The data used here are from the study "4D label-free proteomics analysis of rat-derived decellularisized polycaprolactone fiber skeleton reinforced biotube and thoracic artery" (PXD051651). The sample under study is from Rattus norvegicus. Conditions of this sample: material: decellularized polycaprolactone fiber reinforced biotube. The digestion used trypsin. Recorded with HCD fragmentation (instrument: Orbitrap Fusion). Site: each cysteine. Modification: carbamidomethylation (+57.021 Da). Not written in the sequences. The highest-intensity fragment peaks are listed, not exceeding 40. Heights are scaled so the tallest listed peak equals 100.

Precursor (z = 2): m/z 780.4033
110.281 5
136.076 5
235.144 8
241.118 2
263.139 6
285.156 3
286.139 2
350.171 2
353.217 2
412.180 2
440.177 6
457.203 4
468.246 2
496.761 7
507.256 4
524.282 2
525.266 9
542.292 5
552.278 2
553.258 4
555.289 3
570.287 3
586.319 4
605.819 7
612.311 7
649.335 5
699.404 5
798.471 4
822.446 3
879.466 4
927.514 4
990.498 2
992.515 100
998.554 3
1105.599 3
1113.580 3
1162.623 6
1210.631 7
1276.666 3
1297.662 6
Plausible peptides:
1. YVSPDAEVIGVEGPK (prob. 99%)
Chemical formula: C70H110N16O24
Mass error: +2.7 ppm
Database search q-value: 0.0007
Protein: Collagen alpha-1(I) chain (Col1a1, P02454)
Protein positions: 90-104
Neutral mass: 1558.792 Da
Peak identities:
586.319  y6
699.404  y7
798.471  y8
927.514  y9
998.554  y10
1113.580  y11
1210.631  y12
605.819  y12++
1297.662  y13
649.335  y13++
263.139  b2
350.171  b3
235.144  a2
286.139  int GVE
136.076  imm(Y)